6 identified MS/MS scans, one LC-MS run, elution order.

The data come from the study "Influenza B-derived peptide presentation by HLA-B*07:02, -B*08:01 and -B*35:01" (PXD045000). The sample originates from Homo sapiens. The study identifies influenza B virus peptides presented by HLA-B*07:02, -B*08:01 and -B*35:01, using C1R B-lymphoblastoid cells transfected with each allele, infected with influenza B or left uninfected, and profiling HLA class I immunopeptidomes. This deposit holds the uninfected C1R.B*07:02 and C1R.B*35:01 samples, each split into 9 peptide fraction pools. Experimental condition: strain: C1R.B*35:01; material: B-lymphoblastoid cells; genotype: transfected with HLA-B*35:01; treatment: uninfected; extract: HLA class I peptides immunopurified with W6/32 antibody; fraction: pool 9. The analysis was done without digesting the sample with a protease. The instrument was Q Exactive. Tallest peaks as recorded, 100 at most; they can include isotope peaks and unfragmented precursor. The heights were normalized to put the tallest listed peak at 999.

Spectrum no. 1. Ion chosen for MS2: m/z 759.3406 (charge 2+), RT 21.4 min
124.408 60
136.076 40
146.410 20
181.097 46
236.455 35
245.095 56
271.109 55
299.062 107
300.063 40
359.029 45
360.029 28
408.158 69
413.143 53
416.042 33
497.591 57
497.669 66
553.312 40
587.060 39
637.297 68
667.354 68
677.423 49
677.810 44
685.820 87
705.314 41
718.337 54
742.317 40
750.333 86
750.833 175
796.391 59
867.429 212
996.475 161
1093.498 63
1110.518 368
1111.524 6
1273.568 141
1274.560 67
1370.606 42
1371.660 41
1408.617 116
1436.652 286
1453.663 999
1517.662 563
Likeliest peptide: M[Oxidation]PYNEAENKRSY (99%)
Formula: C64H96N18O23S
Theoretical neutral mass: 1516.6616 Da
Cleavages seen: 8 of 11
Interpreted peaks: Y immonium (136.076); b2-CH4SO (181.097); b2 (245.095); b3 (408.158); y4 (553.312); y10++ (637.297); y5 (667.354); y11++ (685.820); parent-H2O++ (750.333); parent-NH3++ (750.833); y6 (796.391); y7 (867.429); y8 (996.475); y9-NH3 (1093.498); y9 (1110.518); y9 isotope (1111.524); y10 (1273.568); parent (1517.662)

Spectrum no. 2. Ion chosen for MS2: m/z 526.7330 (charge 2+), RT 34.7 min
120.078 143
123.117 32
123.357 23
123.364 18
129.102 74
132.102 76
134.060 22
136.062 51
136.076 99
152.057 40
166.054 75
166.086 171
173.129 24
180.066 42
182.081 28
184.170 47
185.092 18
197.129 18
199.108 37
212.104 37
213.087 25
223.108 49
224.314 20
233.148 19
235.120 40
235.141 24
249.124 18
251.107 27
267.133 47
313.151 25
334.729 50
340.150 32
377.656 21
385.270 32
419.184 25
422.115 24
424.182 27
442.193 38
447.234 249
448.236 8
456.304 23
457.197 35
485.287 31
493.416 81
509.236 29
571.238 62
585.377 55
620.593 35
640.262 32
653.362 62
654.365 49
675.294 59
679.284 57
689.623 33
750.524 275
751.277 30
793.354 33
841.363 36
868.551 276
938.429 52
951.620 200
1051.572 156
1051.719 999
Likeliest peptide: NPTEESQTF (90%)
Formula: C44H65N11O19
Theoretical neutral mass: 1051.4458 Da
Cleavages seen: 6 of 8
Interpreted peaks: F immonium (120.078); y1 (166.086); b2 (212.104); y2-H2O (249.124); y2 (267.133); b3 (313.151); b4-H2O (424.182); b4 (442.193); b5 (571.238); b6-H2O (640.262); y7 (841.363)

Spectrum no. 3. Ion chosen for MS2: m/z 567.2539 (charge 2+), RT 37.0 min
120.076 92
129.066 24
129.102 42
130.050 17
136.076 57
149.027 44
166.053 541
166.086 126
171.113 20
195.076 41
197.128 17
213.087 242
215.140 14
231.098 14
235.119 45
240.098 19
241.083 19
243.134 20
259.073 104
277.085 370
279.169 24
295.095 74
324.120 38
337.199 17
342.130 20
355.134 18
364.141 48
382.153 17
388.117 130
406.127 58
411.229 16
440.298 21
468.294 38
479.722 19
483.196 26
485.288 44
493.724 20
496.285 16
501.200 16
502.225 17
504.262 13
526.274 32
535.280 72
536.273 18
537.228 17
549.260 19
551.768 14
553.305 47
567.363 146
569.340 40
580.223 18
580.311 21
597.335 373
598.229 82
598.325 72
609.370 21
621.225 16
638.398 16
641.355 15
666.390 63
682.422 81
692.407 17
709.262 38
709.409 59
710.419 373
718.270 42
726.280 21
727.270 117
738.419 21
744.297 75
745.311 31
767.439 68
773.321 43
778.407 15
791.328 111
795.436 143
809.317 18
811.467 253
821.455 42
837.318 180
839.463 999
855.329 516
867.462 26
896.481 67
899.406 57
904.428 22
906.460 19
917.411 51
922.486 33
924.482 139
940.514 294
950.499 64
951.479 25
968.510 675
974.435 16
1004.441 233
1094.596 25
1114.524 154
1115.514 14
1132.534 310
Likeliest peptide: HPM[Oxidation]TDEQIF (90%)
Formula: C49H72N12O17S
Theoretical neutral mass: 1132.4859 Da
Cleavages seen: 7 of 8
Interpreted peaks: y1 (166.086); b2 (235.119); y2 (279.169); b6-H2O++ (355.134); b6++ (364.141); b3 (382.153); b4 (483.196); y4 (536.273); b5-H2O (580.223); b5 (598.229); b6-H2O (709.262); b6 (727.270); b7-CH4SO (791.328); b7-H2O (837.318); b7 (855.329)
Apparently also in the isolation window: TPRIELEEM[Oxidation] [z=2] - y1 (166.053); y2 (295.095); b4 (468.294); b5 (597.335); b6 (710.419); b7 (839.463); b8 (968.510)

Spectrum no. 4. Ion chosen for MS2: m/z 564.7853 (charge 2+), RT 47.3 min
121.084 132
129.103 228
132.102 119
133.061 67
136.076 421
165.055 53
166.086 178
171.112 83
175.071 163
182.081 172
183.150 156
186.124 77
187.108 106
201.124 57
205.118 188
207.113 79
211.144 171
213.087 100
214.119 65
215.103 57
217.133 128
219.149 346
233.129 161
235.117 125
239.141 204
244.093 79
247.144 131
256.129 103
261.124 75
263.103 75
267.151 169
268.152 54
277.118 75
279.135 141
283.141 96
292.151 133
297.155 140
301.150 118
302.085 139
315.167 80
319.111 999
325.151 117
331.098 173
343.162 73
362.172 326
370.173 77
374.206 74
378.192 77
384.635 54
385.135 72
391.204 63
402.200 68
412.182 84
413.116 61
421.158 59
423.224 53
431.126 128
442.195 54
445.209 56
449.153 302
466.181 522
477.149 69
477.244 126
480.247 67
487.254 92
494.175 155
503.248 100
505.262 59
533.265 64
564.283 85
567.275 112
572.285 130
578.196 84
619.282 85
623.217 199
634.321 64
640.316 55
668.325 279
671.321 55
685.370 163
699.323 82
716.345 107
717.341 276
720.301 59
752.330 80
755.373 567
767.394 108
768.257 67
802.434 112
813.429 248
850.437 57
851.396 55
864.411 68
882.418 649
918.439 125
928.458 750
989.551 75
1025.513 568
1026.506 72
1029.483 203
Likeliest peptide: VFDVTSGKEF (99%)
Formula: C52H77N11O17
Theoretical neutral mass: 1127.5499 Da
Cleavages seen: 8 of 9
Interpreted peaks: y1 (166.086); a2 (219.149); b2 (247.144); y2-H2O (277.118); b3 (362.172); y3 (423.224); y4 (480.247); y5 (567.275); y6 (668.325); y7 (767.394); y8-H2O (864.411); y8 (882.418); y9 (1029.483)

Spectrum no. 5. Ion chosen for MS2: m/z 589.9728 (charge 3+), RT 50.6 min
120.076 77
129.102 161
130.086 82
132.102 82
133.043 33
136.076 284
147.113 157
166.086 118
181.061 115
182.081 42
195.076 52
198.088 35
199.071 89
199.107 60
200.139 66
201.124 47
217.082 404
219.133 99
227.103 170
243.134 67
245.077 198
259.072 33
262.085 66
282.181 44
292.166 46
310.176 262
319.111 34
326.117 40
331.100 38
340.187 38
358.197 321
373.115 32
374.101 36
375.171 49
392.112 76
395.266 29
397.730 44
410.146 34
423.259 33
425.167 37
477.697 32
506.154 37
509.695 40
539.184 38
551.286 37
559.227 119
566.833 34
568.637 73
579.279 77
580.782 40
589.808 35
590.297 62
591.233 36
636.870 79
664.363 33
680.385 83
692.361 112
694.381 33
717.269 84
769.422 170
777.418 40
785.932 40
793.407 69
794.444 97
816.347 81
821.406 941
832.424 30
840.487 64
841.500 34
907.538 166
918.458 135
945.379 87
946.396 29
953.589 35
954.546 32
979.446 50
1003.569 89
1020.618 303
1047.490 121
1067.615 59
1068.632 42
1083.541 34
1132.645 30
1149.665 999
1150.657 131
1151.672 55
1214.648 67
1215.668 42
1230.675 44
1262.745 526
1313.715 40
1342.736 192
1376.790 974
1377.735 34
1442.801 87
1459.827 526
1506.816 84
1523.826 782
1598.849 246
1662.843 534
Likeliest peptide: DEM[Oxidation]NIEIIRNTLYK (99%)
Formula: C76H126N20O26S
Theoretical neutral mass: 1766.8873 Da
Cleavages seen: 10 of 13
Interpreted peaks: y1-H2O (129.102); y1-NH3 (130.086); Y immonium (136.076); y1 (147.113); a2 (217.082); internal IE (243.134); b2 (245.077); internal M[Oxidation]N (262.085); y2-H2O (292.166); y2 (310.176); b3-H2O (374.101); internal M[Oxidation]NI (375.171); b3 (392.112); y6++ (397.730); y3 (423.259); b4 (506.154); parent-CH4SO+++ (568.637); y11-NH3++ (680.385); y6-NH3 (777.418); y6 (794.444); y7 (907.538); y8 (1020.618); y9-NH3 (1132.645); y9 (1149.665); y10 (1262.745); y11 (1376.790); y12-CH4SO (1459.827); y12 (1523.826)

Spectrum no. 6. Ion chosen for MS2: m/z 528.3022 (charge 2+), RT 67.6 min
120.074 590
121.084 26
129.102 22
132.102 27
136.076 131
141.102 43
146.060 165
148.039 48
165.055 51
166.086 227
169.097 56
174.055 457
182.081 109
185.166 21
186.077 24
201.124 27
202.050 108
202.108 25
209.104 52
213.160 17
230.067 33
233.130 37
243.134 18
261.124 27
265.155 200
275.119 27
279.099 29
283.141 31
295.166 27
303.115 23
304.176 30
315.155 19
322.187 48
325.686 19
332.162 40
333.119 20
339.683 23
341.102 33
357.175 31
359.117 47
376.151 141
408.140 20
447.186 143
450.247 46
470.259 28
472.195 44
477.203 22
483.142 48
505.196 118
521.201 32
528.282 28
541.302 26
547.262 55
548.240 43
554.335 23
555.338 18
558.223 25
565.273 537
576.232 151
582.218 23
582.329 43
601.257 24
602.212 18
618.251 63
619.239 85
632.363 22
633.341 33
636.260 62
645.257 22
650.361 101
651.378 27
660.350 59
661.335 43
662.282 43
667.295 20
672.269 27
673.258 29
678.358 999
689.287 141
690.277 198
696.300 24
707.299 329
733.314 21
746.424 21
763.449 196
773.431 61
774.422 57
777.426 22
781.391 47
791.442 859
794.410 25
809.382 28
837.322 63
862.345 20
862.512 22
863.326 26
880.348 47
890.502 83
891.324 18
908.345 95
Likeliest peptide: HAIQDLLVF (99%)
Formula: C50H78N12O13
Theoretical neutral mass: 1054.5811 Da
Cleavages seen: 7 of 8
Interpreted peaks: y1 (166.086); b2 (209.104); y2 (265.155); b5++ (283.141); b3-H2O (304.176); b3 (322.187); b6++ (339.683); internal IQD (357.175); b4 (450.247); internal IQDL (470.259); b5-H2O (547.262); b5-NH3 (548.240); b5 (565.273); a6 (650.361); b6-H2O (660.350); b6-NH3 (661.335); b6 (678.358); a7 (763.449); b7-H2O (773.431); b7-NH3 (774.422); b7 (791.442); a8 (862.512); b8 (890.502)